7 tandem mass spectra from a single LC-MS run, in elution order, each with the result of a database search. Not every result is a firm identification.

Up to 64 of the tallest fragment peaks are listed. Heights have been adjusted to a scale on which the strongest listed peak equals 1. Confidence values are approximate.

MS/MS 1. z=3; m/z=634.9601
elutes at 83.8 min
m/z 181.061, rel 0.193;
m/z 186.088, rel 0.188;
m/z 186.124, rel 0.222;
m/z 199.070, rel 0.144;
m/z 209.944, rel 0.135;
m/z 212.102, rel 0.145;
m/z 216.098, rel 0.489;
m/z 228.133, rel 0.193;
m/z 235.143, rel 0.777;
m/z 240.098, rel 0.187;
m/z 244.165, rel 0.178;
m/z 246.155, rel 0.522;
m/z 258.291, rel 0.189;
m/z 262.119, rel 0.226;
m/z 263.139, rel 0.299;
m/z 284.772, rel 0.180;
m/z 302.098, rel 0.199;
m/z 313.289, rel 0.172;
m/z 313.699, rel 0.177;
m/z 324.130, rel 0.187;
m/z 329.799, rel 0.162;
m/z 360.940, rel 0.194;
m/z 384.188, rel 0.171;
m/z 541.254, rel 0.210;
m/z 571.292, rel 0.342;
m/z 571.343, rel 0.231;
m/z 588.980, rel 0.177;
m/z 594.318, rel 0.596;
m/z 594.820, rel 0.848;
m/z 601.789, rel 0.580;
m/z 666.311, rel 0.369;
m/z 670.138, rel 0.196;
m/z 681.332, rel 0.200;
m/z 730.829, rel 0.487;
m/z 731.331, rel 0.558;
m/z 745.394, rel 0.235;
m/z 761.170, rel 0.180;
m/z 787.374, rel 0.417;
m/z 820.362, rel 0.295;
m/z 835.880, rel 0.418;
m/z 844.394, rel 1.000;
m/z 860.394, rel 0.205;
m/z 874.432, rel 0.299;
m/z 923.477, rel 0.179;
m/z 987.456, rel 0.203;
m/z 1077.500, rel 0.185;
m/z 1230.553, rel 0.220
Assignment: SQNLEEYRW[Oxidation]SGGAYAR
How sure: weak
Assignments:
y14²⁺	844.394
y10²⁺	601.789
y12²⁺ M+1	731.331
y2	246.155
b2	216.098
y12²⁺	730.829
y14-NH3²⁺	835.880
y13²⁺	787.374
y11²⁺	666.311
b14-H2O²⁺	820.362
y7	681.332
int(GGA)	186.088
b2-NH3	199.070

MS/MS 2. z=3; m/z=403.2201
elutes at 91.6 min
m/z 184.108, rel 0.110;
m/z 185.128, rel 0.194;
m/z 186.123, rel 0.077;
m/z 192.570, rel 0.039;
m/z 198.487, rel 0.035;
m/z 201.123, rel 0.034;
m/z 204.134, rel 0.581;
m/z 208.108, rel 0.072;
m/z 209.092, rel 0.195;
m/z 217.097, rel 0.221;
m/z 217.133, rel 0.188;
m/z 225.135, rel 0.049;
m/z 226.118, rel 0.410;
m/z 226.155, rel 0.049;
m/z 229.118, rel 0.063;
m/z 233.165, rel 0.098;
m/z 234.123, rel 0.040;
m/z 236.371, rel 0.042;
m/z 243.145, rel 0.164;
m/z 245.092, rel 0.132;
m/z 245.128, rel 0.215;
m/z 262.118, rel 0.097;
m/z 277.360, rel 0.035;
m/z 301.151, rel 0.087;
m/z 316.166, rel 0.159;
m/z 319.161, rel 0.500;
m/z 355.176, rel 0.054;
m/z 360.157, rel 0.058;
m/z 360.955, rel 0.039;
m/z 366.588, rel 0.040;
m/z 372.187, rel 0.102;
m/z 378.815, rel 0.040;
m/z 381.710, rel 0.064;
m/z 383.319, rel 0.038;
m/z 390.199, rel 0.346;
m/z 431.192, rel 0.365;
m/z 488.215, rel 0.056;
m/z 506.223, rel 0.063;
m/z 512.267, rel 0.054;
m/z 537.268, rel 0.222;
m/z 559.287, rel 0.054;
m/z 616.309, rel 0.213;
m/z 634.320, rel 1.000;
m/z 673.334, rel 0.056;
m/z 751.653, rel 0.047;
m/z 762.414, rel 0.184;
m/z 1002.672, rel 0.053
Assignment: ALFNKPFAN[Deamidated]GK
How sure: very strong
Modified residues: deamidation on N9 | Cleavages seen: 7 of 10 | Protein's organism: Chlorobaculum tepidum
Assignments:
y6	634.320
y2	204.134
y3	319.161
int(PFAN[Deamidated])	431.192
y4	390.199
y5	537.268
int(PF)	245.128
b2	185.128
int(PF-CO)	217.133
y7	762.414
int(NK)	243.145
int(PFA)	316.166
y4-H2O	372.187
int(FN)	262.118
y3-H2O	301.151
y2-H2O	186.123
y7²⁺	381.710
int(PFAN[Deamidated]G)	488.215
y9²⁺	512.267
int(KP)	226.155
int(FN-CO)	234.123

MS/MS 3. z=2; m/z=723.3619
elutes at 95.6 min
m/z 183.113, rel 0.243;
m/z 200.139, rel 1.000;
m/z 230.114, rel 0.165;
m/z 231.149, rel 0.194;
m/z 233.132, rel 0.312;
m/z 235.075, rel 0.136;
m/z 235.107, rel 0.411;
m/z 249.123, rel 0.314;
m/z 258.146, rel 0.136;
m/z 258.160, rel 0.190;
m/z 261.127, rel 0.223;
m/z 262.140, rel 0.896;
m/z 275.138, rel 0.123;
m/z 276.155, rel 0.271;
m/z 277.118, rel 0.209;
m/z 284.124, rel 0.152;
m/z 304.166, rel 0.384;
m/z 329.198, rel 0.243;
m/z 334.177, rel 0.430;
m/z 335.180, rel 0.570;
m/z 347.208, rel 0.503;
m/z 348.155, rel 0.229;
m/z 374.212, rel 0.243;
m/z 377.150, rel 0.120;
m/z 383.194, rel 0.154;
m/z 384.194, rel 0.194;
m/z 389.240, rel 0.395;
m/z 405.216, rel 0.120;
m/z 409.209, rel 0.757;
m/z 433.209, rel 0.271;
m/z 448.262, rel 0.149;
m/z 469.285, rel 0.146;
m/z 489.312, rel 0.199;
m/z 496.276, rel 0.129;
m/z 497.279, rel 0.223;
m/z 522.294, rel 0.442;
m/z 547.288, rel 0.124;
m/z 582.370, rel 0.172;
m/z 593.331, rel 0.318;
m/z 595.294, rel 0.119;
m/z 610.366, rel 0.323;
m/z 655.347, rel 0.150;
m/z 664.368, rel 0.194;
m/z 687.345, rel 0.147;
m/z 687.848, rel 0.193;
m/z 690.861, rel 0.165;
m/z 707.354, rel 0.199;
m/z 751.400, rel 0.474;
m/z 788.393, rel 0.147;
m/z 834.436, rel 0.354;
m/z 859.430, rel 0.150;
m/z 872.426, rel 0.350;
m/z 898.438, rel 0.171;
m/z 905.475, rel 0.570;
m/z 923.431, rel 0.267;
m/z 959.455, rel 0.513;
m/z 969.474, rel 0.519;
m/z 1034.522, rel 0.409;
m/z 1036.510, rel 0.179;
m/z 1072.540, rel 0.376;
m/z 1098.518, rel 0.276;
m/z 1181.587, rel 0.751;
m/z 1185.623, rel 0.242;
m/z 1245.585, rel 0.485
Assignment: AKFEAM[Oxidation]SAALFDK as its M+1 isotope
How sure: very strong
Modified residues: oxidation on M6 | Cleavages seen: 11 of 12 | Protein's organism: Chlorobaculum tepidum
Assignments:
b2	200.139
y2	262.140
y3	409.209
y11-CH4SO	1181.587
y9-CH4SO	905.475
y9	969.474
b3	347.208
y11	1245.585
y7	751.400
y4	522.294
y10-CH4SO	1034.522
y8-CH4SO	834.436
y5	593.331
y10	1098.518
b9	923.431
b3-H2O	329.198
b2-NH3	183.113
int(FEA)	348.155
y6	664.368
y12²⁺ M+1	687.848
b10	1036.510
y8	898.438
prec-CH4SO²⁺	690.861
int(SAA)	230.114
b9-CH4SO	859.430
y12-CH4SO²⁺	655.347
b8-CH4SO	788.393
y12²⁺	687.345
b5	547.288
int(AM[Oxidation]SA)	377.150
int(KFE)	405.216

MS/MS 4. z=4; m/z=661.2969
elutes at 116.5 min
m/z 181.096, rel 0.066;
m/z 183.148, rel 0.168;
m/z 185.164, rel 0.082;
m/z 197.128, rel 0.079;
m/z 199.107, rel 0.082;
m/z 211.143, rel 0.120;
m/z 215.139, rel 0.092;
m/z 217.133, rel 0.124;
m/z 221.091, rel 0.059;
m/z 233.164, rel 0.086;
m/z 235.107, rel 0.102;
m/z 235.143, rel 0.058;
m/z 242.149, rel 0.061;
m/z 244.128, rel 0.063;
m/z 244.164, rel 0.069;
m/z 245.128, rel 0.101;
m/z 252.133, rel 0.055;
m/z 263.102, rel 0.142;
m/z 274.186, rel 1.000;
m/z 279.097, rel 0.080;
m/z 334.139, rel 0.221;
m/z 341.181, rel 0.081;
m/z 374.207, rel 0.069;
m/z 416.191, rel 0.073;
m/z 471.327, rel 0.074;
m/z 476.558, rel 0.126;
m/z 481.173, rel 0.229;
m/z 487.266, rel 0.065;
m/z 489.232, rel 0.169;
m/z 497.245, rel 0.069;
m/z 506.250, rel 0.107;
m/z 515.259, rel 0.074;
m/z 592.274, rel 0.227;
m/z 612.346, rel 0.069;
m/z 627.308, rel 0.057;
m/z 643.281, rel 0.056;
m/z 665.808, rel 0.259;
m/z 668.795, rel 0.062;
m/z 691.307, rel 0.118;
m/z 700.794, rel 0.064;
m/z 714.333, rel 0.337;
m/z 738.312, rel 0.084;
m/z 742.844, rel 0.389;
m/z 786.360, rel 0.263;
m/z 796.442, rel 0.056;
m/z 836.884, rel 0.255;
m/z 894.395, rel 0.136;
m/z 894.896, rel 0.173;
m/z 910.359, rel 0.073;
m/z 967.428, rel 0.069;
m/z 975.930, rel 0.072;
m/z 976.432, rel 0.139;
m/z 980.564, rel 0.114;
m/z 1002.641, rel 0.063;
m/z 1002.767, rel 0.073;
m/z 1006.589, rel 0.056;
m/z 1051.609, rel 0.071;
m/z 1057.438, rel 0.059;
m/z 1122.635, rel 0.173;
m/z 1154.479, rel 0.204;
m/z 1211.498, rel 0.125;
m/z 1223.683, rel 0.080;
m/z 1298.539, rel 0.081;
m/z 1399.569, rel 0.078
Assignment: FDAM[Oxidation]PLYDTSGPFGDAEREHDVR as its M+1 isotope
How sure: very strong
Modified residues: oxidation on M4 | Cleavages seen: 13 of 22 | Protein's organism: Chlorobaculum tepidum
Assignments:
y2	274.186
y13²⁺	742.844
y12²⁺	714.333
y14²⁺	786.360
y11²⁺	665.808
y15²⁺	836.884
b4	481.173
y10²⁺	592.274
b3	334.139
y16²⁺ M+1	894.896
int(PLYD)	489.232
int(PL-CO)	183.148
b2	263.102
y17²⁺ M+1	976.432
y16²⁺	894.395
y12³⁺	476.558
int(PF-CO)	217.133
int(PL)	211.143
b6	691.307
y8²⁺	506.250
a2	235.107
int(PF)	245.128
int(YD)	279.097
y17²⁺	975.930
int(PLY)	374.207
y8-H2O²⁺	497.245
b6-CH4SO	627.308

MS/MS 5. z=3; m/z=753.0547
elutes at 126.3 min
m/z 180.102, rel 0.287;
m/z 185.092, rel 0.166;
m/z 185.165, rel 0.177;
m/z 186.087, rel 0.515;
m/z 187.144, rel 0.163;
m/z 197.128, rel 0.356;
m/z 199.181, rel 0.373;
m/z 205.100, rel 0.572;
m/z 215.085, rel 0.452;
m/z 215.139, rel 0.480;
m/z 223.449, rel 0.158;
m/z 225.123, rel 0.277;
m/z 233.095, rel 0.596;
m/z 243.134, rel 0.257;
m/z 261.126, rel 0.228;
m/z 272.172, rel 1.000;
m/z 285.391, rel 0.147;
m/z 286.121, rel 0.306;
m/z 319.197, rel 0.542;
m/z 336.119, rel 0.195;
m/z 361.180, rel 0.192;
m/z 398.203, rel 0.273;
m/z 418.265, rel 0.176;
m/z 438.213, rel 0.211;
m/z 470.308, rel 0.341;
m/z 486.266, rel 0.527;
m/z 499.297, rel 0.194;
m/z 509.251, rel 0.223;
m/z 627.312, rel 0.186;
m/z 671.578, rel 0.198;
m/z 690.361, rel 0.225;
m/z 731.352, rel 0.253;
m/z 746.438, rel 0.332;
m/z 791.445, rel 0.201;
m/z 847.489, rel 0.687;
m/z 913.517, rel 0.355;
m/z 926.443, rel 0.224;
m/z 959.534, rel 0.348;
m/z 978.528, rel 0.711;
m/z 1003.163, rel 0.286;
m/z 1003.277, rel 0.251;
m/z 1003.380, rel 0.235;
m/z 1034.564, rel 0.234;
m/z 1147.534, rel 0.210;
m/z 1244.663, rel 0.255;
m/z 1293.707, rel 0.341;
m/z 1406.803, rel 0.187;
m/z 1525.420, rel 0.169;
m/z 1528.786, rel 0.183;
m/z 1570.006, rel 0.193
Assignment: MTASSDEKITTIMTTNLVTAK as its M+1 isotope
How sure: strong
Modified residues: none | Cleavages seen: 8 of 20 | Protein's organism: Chlorobaculum tepidum
Assignments:
y9	978.528
y8	847.489
b2	233.095
a2	205.100
y3	319.197
b2-H2O	215.085
y12	1293.707
y7	746.438
b3-H2O	286.121
b11-H2O	1147.534
y13	1406.803
y4	418.265

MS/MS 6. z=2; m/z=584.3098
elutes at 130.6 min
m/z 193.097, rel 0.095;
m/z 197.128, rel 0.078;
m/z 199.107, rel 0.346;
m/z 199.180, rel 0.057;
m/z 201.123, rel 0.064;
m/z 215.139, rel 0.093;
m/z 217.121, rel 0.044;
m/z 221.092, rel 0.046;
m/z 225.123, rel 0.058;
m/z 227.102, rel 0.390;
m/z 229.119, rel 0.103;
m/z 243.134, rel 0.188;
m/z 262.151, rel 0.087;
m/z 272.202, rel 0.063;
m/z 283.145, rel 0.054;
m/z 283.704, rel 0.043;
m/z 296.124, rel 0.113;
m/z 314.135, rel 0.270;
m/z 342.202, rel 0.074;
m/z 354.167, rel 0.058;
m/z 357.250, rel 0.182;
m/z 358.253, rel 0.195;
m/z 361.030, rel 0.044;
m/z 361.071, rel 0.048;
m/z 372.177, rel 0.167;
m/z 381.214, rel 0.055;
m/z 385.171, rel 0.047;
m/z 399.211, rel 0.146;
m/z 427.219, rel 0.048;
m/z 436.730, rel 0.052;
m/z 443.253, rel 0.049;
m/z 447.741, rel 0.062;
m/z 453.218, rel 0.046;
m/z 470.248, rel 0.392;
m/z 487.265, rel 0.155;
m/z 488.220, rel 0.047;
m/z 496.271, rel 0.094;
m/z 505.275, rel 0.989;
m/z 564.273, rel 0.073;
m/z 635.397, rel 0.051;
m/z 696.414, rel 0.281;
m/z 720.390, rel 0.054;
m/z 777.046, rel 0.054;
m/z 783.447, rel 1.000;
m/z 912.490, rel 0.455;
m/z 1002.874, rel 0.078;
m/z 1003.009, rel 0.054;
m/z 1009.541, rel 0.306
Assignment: ASPESILAHSR
How sure: very strong
Modified residues: none | Cleavages seen: 7 of 10 | Protein's organism: Chlorobaculum tepidum
Assignments:
y7	783.447
y9²⁺	505.275
y8	912.490
y4	470.248
int(PE)	227.102
int(PE-CO)	199.107
y9	1009.541
y6	696.414
int(SPE)	314.135
y3	399.211
int(SPE-H2O)	296.124
y9-H2O²⁺	496.271
y2	262.151
int(SI)	201.123
y8-H2O²⁺	447.741
int(ESIL)	443.253
int(PESI)	427.219
b4	385.171
y4-NH3	453.218

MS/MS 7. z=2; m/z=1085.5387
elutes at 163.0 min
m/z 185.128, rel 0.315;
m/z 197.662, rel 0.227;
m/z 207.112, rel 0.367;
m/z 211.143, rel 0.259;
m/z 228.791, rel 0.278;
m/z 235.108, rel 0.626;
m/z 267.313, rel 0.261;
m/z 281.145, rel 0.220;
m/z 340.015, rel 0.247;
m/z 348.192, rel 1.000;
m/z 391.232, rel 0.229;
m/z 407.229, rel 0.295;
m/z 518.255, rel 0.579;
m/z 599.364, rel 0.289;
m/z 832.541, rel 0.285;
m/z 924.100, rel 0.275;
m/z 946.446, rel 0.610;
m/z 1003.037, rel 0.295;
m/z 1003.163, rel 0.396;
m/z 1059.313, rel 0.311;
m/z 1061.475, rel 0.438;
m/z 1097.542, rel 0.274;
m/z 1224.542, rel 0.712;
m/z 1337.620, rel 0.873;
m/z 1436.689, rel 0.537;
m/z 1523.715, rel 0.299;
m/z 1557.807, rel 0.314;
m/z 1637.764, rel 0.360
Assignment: AYLALNSVIYDAELDEVDR as its M+1 isotope
How sure: very strong
Modified residues: none | Cleavages seen: 10 of 18 | Protein's organism: Chlorobaculum tepidum
Assignments:
b3	348.192
y11	1337.620
y10	1224.542
b2	235.108
y8	946.446
y4	518.255
y12	1436.689
y9	1061.475
a2	207.112
y14	1637.764
int(LA)	185.128
y13	1523.715

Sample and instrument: Species sampled: Chlorobaculum tepidum TLS. Sample details: material: whole cell lysate; time: 40 hours post incubation. Protease used: trypsin. The data were collected using HCD fragmentation.